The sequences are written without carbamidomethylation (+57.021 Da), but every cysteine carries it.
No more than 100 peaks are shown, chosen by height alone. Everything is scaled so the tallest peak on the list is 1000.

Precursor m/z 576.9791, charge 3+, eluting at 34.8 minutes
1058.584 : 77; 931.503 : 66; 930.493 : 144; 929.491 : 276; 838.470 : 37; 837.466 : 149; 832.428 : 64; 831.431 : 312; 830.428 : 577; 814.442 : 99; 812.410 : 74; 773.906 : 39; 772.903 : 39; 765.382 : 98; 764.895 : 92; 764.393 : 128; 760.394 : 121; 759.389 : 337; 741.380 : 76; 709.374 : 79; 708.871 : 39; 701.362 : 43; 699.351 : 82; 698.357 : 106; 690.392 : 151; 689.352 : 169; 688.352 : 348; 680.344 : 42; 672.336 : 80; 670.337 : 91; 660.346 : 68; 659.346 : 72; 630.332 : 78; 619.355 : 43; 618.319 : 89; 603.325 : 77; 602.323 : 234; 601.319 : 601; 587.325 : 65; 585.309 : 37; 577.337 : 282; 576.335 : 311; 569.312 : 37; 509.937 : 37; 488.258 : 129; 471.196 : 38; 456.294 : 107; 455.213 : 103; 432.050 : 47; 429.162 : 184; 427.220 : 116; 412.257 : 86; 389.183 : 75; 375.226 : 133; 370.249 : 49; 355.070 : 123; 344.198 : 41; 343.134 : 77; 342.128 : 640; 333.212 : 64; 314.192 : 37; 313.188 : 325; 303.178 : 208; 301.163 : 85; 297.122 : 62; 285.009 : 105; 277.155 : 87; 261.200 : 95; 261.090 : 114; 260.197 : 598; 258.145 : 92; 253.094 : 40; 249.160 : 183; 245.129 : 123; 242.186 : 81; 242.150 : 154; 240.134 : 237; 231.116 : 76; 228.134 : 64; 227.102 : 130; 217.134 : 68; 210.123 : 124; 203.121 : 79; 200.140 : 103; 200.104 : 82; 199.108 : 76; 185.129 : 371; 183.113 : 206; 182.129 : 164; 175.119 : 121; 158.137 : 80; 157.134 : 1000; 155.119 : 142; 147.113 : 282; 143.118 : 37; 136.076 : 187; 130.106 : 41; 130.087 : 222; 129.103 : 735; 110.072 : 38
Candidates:
  ALQVMEKVAASPEDIK	confident, 99%
Explained intensity: 70% | Cleavages seen: 12 of 15 | Protein: Small ribosomal subunit protein mS27 (MRPS27, Q92552) | Protein positions: 259-274 | Species: Homo sapiens | Neutral mass: 1727.915 Da
Peak labels: 157.134 is a2, 129.103 is y1-18, 342.128 is internal PED, 601.319 is y5, 260.197 is y2, 830.428 is y8, 185.129 is b2, 688.352 is y6, 759.389 is y7, 313.188 is b3, 831.431 is y8 iso1, 147.113 is y1, 929.491 is y9, 240.134 is internal EK-18, 602.323 is y5 iso1, 130.087 is y1-17, 429.162 is internal SPED, 689.352 is y6 iso1, 242.150 is internal LQ, 930.493 is y9 iso1, 375.226 is y3, 227.102 is internal PE, 488.258 is internal VMEK, 764.393 is y14-17^2+, 760.394 is y7 iso1, 261.090 is internal ME, 200.140 is internal QV-28, 455.213 is internal PEDI, 261.200 is y2 iso1, 764.895 is y14-17^2+ iso1, 258.145 is internal EK, 670.337 is y6-18, 412.257 is b4, 301.163 is y5^2+, 242.186 is y2-18, 158.137 is a2 iso1, 672.336 is b6, 203.121 is internal VM-28, 603.325 is y5 iso2, 343.134 is internal PED iso1, 741.380 is y7-18, 231.116 is internal VM, 199.108 is internal PE-28, 389.183 is internal MEK, 812.410 is y8-18, 659.346 is y12^2+, 931.503 is y9 iso2, 228.134 is internal QV, 832.428 is y8 iso2, 130.106 is y1-18 iso1, 772.903 is y14^2+, 708.871 is y13^2+, 314.192 is b3 iso1, 585.309 is y11-17^2+

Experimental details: The specimen is from Homo sapiens. Digestion was done with trypsin. For these spectra the fragmentation method was HCD.